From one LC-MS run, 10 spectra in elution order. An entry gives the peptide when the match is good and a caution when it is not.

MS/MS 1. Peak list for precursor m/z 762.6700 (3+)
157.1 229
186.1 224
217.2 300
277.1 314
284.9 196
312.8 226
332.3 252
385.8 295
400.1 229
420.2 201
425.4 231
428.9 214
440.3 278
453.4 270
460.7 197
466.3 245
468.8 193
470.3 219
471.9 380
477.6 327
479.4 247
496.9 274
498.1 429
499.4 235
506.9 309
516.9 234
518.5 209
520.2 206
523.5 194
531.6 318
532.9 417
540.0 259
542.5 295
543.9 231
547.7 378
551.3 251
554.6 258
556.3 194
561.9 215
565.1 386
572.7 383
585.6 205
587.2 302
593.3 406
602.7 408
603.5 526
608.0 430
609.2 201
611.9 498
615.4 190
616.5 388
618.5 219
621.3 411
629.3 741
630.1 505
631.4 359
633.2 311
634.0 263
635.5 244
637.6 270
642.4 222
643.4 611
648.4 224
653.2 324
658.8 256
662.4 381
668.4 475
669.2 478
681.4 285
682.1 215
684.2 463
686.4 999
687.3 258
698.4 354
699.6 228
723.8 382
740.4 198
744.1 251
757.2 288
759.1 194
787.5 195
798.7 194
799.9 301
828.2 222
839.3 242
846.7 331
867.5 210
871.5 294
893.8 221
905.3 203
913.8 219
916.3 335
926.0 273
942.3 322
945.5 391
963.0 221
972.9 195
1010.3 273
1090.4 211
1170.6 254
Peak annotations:
- y5, 629.3
- y6, 686.4
- y8, 871.5
- y9, 942.3
- y12^2+, 587.2
- y15^2+, 723.8
- y19^3+, 621.3
- b11, 1170.6
- y1-H2O, 157.1
- y7-NH3, 740.4
- b9-H3PO4, 916.3
- y6 isotope, 687.3
Candidates, best first: {"S(+79.97)EEGSRNSSVGSSANAGPTQQR": 0.45, "SEEGS(+79.97)RNSSVGSSANAGPTQQR": 0.25, "SEEGSRNS(+79.97)SVGSSANAGPTQQR": 0.10, "SEEGSRNSS(+79.97)VGSSANAGPTQQR": 0.05}
Protein match: Down-regulator of invasive growth 1 (DIG1, Q03063)

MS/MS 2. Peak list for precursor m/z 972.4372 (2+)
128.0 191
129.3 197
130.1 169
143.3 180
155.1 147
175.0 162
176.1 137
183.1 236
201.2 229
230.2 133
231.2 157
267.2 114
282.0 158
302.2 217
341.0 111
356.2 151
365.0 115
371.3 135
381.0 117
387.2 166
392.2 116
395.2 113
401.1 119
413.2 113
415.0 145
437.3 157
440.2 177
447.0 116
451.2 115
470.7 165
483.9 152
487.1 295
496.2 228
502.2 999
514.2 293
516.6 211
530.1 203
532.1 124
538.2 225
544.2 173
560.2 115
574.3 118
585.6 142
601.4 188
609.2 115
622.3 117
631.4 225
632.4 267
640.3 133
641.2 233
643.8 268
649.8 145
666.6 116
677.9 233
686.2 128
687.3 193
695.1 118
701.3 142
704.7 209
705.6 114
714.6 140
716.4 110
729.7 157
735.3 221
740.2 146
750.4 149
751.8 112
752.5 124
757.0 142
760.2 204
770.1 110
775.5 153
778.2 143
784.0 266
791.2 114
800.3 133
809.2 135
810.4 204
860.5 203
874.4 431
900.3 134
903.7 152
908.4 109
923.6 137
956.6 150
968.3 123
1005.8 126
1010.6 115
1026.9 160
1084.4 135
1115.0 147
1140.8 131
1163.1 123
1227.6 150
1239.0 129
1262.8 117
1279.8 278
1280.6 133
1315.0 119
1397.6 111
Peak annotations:
- y4, 502.2
- y5, 631.4
- y7, 860.5
- b2, 201.2
- b3, 302.2
- b10, 1084.4
- b2-H2O, 183.1
- b4-H2O, 413.2
- b5-H2O, 514.2
- b6-H2O, 601.4
- precursor-H3PO4^2+, 923.6
Candidates, best first: {"EATETSS(+79.97)AVQTKEPEEK": 0.45, "EATETSSAVQT(+79.97)KEPEEK": 0.20, "EATETS(+79.97)SAVQTKEPEEK": 0.20, "EATET(+79.97)SSAVQTKEPEEK": 0.10}
Protein match: Eisosome protein 1 (EIS1, Q05050)

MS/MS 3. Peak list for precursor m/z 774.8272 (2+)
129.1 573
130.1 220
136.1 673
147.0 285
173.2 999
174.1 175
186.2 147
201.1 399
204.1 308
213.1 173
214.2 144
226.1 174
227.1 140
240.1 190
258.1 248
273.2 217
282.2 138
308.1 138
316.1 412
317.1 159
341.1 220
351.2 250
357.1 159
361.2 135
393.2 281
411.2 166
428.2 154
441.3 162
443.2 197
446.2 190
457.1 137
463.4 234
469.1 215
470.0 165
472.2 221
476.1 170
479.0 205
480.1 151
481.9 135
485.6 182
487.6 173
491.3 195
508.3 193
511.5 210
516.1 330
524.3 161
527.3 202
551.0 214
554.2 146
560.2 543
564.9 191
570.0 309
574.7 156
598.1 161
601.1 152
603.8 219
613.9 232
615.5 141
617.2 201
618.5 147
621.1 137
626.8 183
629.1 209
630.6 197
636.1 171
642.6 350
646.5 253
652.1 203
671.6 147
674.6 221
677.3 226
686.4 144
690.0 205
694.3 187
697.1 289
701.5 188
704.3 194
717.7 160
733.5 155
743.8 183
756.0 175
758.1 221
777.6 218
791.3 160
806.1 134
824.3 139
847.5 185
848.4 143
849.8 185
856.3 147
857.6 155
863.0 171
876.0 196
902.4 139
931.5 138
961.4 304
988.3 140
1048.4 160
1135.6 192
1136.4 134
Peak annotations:
- y1, 147.0
- y2, 204.1
- y4, 446.2
- y5, 560.2
- b2, 201.1
- b3, 316.1
- y1-H2O, 129.1
- y2-H2O, 186.2
- y4-H2O, 428.2
- y8-H3PO4, 847.5
- y9-H3PO4, 961.4
- y10-H3PO4, 1048.4
- y11-H3PO4, 1135.6
- b5-H2O, 472.2
- b8-H2O, 824.3
- a2, 173.2
- y11-H3PO4 isotope, 1136.4
Candidates, best first: {"SLDSSNAS(+79.97)FNNQGK": 0.95}
Theoretical neutral mass: 1547.6253 Da; Mass error: +9.4 ppm; Protein match: Mediator of RNA polymerase II transcription subunit 1 (MED1, Q12321)

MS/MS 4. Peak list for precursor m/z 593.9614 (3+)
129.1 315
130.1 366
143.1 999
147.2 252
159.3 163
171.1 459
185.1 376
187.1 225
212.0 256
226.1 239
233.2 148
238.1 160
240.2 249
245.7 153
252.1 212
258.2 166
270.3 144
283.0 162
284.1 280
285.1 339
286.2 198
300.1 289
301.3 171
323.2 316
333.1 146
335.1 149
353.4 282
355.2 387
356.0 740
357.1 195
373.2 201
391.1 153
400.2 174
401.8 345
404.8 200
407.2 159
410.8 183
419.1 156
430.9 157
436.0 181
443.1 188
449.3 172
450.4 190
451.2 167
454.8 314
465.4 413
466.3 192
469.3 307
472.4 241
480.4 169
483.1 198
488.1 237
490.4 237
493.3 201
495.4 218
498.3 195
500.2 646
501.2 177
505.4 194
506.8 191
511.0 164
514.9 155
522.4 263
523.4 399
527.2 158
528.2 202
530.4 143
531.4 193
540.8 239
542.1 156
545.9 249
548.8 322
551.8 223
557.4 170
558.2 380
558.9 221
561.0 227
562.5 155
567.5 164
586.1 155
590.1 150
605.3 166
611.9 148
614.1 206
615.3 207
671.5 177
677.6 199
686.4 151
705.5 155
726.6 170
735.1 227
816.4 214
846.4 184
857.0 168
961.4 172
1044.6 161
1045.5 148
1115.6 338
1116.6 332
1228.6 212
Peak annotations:
- y1, 147.2
- y4, 500.2
- y8^2+, 465.4
- y9, 1044.6
- y10, 1115.6
- y10^2+, 558.2
- y11, 1228.6
- y12^2+, 671.5
- b2, 171.1
- y1-H2O, 129.1
- y2-NH3, 258.2
- a2, 143.1
- y4 isotope, 501.2
Candidates, best first: {"AVTS(+79.97)IIADADENPQKK": 0.55, "AVT(+79.97)SIIADADENPQKK": 0.40}
Protein match: Dehydrodolichyl diphosphate synthase complex subunit NUS1 (NUS1, Q12063)

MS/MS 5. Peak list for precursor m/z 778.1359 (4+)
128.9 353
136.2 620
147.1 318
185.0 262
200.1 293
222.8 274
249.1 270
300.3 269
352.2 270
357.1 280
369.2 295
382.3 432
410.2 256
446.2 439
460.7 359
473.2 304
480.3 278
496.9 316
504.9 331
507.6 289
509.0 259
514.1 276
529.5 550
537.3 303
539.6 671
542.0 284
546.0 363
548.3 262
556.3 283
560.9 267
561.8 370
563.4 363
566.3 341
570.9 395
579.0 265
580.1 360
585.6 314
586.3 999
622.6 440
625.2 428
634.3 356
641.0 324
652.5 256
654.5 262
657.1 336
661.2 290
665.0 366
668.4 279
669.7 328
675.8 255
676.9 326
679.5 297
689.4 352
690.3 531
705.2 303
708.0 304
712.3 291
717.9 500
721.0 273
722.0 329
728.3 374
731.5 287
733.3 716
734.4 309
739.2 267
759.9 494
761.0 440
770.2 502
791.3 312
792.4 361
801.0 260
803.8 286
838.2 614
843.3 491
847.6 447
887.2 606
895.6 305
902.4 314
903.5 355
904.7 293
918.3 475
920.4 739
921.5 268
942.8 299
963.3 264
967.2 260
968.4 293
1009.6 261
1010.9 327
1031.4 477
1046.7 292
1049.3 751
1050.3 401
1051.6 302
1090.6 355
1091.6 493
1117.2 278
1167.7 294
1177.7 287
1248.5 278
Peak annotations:
- y4, 446.2
- y6, 690.3
- y7, 791.3
- y8, 920.4
- y9, 1049.3
- y11, 1248.5
- b6, 733.3
- b9^2+, 529.5
- b11^2+, 634.3
- b18^2+, 967.2
- b15-H3PO4^2+, 803.8
- b20-H3PO4^2+, 1046.7
- b9-H3PO4^2+ or b4, 480.3
- b6 isotope, 734.4
- y8 isotope, 921.5
- y9 isotope, 1050.3
Candidates, best first: {"GRVS(+79.97)PRPNLLPTTSFSAAQEETEDSALR": 0.80, "GRVSPRPNLLPTTSFS(+79.97)AAQEETEDSALR": 0.05, "GRVSPRPNLLPTTS(+79.97)FSAAQEETEDSALR": 0.05}
Protein match: Lysophospholipase NTE1 (NTE1, Q04958)

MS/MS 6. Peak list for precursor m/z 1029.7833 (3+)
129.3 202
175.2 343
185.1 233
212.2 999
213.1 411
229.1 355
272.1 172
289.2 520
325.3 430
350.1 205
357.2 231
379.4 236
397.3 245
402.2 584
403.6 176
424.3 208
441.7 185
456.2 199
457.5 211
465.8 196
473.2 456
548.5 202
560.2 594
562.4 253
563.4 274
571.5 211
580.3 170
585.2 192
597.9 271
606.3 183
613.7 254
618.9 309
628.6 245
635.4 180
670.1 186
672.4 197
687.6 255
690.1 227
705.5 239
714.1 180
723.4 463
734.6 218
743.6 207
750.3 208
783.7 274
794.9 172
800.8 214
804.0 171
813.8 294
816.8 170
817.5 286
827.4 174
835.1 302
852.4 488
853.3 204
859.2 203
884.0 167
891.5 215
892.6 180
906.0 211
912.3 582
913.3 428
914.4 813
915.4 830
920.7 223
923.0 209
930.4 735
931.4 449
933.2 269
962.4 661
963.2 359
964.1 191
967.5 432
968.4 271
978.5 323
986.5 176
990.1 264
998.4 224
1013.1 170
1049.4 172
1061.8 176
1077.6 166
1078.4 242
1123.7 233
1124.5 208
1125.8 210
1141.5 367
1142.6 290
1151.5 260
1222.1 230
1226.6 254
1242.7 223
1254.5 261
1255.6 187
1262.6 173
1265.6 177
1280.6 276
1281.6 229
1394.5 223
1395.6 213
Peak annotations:
- y1, 175.2
- y2, 289.2
- y3, 402.2
- y4, 473.2
- y5, 560.2
- y6, 723.4
- y7, 852.4
- y8, 967.5
- b8, 930.4
- b8^2+, 465.8
- b10, 1141.5
- b10^2+, 571.5
- b11, 1254.5
- y10-H3PO4, 1151.5
- y11-H3PO4, 1280.6
- y12-H3PO4, 1394.5
- b8-H2O, 912.3
- a11, 1226.6
- y7 isotope, 853.3
- b8-H2O isotope, 913.3
- b8 isotope, 931.4
- y8 isotope, 968.4
- b10 isotope, 1142.6
- b11 isotope, 1255.6
- y11-H3PO4 isotope, 1281.6
- y12-H3PO4 isotope, 1395.6
Candidates, best first: {"EENNKDEAPNLVIENES(+79.97)DDEYSALNR": 0.99}
Theoretical neutral mass: 3086.2990 Da; Mass error: +9.4 ppm; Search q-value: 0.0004; Protein match: Multiple RNA-binding domain-containing protein 1 (MRD1, Q06106)

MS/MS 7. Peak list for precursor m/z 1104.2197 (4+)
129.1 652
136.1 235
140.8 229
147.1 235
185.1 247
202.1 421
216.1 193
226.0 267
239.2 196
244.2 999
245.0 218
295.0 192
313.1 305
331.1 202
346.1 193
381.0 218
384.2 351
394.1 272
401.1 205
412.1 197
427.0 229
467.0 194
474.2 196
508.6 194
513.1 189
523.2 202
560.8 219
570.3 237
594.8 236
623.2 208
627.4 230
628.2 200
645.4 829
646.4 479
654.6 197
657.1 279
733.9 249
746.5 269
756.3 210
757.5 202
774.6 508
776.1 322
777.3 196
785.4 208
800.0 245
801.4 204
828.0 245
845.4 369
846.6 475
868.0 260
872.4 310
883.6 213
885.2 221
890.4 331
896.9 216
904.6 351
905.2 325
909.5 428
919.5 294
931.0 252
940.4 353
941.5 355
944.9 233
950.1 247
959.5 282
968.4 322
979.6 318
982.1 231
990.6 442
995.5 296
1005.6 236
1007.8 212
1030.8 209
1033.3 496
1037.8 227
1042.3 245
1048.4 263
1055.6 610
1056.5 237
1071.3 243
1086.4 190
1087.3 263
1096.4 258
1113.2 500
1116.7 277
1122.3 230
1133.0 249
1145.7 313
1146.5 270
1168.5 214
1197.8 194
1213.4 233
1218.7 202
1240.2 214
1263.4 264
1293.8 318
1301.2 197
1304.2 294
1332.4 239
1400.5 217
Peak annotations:
- y1, 147.1
- y6, 645.4
- y8, 845.4
- y10, 1055.6
- b2, 202.1
- b3, 331.1
- y1-H2O, 129.1
- y6-H2O, 627.4
- b3-H2O, 313.1
- b4-NH3, 401.1
- y33^3+ or y11-H2O, 1218.7
- y10 isotope, 1056.5
Candidates, best first: {"SNESLDDNEEEDGVTGTTT(+79.97)EDVTGTSREET(+79.97)PLAEPTNVSK": 0.15, "SNESLDDNEEEDGVTGTT(+79.97)TEDVTGTSREET(+79.97)PLAEPTNVSK": 0.15, "SNESLDDNEEEDGVT(+79.97)GTTTEDVTGTSREET(+79.97)PLAEPTNVSK": 0.10, "SNESLDDNEEEDGVTGT(+79.97)TTEDVTGTSREET(+79.97)PLAEPTNVSK": 0.10}

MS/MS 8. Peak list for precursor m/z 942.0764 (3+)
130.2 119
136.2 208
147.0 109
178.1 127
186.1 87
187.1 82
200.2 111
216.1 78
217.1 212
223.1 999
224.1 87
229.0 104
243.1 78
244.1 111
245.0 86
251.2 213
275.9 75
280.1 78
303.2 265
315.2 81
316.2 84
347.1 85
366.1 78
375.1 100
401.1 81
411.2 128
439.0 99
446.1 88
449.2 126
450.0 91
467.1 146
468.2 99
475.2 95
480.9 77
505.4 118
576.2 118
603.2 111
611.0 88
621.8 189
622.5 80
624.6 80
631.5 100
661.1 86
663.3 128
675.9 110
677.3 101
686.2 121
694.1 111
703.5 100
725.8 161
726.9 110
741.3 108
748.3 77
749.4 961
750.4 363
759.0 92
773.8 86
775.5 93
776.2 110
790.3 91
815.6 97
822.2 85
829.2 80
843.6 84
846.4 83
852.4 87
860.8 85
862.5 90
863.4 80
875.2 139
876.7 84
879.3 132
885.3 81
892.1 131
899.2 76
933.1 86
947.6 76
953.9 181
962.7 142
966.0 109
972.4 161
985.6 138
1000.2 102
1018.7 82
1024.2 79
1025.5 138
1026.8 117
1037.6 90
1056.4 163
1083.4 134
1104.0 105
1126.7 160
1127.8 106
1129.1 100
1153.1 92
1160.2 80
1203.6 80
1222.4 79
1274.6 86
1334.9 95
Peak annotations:
- y1, 147.0
- y2, 303.2
- y4, 505.4
- y6, 749.4
- y7, 862.5
- y8, 1025.5
- y9, 1126.7
- y11^3+, 480.9
- b2, 251.2
- b3, 366.1
- b4-H2O, 449.2
- b6-H2O, 677.3
- b16-H3PO4^2+, 933.1
- a2, 223.1
- immonium Y, 136.2
- y6 isotope, 750.4
- y9 isotope, 1127.8
Candidates, best first: {"SYDTIDETDDQTS(+79.97)FTYIPFSDRK": 0.60, "SYDTIDETDDQT(+79.97)SFTYIPFSDRK": 0.25, "SYDTIDET(+79.97)DDQTSFTYIPFSDRK": 0.05}
Protein match: Transcription factor tau 55 kDa subunit (TFC7, Q12415)

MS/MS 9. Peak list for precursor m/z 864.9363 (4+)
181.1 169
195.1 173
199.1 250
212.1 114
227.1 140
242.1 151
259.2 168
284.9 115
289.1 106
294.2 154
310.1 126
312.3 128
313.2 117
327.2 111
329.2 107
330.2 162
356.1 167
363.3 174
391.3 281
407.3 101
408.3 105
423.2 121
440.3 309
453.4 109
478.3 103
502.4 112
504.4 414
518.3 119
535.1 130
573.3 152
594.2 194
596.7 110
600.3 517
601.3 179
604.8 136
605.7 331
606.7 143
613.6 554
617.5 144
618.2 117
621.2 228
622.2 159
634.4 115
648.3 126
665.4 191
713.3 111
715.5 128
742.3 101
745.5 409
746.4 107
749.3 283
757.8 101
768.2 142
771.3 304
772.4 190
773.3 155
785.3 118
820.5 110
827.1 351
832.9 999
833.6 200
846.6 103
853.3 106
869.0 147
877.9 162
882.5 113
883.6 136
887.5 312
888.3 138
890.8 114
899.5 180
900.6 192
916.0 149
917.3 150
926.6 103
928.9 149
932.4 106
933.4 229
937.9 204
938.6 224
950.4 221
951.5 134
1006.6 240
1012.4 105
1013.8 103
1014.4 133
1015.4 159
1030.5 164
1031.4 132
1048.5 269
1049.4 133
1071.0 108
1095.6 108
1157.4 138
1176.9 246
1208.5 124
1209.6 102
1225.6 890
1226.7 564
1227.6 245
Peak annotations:
- y5, 600.3
- y7, 771.3
- y8, 899.5
- y9, 1014.4
- y11, 1225.6
- y11^2+, 613.6
- b4, 330.2
- b8, 713.3
- b11, 1048.5
- b17^2+, 832.9
- b11-H3PO4, 950.4
- b3 or y2-NH3, 259.2
- y5 isotope, 601.3
- y7 isotope, 772.4
- b11-H3PO4 isotope, 951.5
- b11 isotope, 1049.4
- y11 isotope, 1226.7
Candidates, best first: {"SNGAPTNAS(+79.97)PAPPPVILQPTLQPNDQGNPLNTR": 0.90}
Theoretical neutral mass: 3455.6835 Da; Mass error: +9.4 ppm; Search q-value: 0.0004; Protein match: General transcriptional corepressor CYC8 (CYC8, P14922)

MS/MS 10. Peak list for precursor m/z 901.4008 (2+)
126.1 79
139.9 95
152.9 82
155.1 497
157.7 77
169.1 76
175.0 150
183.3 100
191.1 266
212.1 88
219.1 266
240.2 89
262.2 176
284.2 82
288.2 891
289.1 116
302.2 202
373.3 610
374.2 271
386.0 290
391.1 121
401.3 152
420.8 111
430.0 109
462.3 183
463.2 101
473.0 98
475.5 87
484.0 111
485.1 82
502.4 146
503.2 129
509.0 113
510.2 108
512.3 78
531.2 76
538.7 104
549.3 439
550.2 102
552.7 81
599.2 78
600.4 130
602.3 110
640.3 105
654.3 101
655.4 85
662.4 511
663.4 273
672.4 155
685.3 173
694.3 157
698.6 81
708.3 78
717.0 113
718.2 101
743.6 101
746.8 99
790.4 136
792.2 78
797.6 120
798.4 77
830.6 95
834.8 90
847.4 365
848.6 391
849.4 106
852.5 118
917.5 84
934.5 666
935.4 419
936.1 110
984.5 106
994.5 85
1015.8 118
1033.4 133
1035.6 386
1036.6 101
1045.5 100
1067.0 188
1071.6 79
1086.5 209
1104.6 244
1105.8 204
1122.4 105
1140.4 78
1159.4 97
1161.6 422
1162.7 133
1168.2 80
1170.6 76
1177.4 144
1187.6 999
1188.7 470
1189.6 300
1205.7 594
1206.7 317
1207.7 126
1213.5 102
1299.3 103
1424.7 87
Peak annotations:
- y1, 175.0
- y2, 262.2
- y4, 462.3
- y5, 549.3
- y6, 662.4
- y7, 790.4
- y8, 847.4
- y9, 934.5
- y10, 1035.6
- y14^2+, 792.2
- b2, 219.1
- b3, 386.0
- b5, 600.4
- b10, 1140.4
- y5-H2O, 531.2
- y9-NH3, 917.5
- y11-H3PO4, 1104.6
- y12-H3PO4, 1205.7
- b3-H3PO4, 288.2
- b4-H3PO4, 401.3
- b10-H2O, 1122.4
- a2, 191.1
- precursor-H3PO4^2+, 852.5
- y5 isotope, 550.2
- y6 isotope, 663.4
- y9 isotope, 935.4
- y10 isotope, 1036.6
- y11-H3PO4 isotope, 1105.8
- y12-H3PO4 isotope, 1206.7
Candidates, best first: {"AFS(+79.97)ITS(+79.97)TSGQLSSLSR": 0.90}
Theoretical neutral mass: 1800.7696 Da; Mass error: +9.7 ppm; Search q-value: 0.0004; Protein match: Uncharacterized membrane protein YGL140C (YGL140C, P53120)

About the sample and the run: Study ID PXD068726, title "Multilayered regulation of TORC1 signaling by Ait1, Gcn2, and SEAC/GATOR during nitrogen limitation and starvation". Species sampled: Saccharomyces cerevisiae. The study examines how the TORC1 regulators Ait1, Gcn2 and SEAC/GATOR tune TORC1 signalling in budding yeast as cells shift from glutamine to proline medium and then to complete nitrogen starvation. Phosphoproteomics, with total protein measured from the enrichment flow-through, is compared across mutant strains and nitrogen conditions. For digestion, trypsin was used. Instrument = Orbitrap Fusion Lumos. MS2 resolution: low (0.5 m/z tolerance).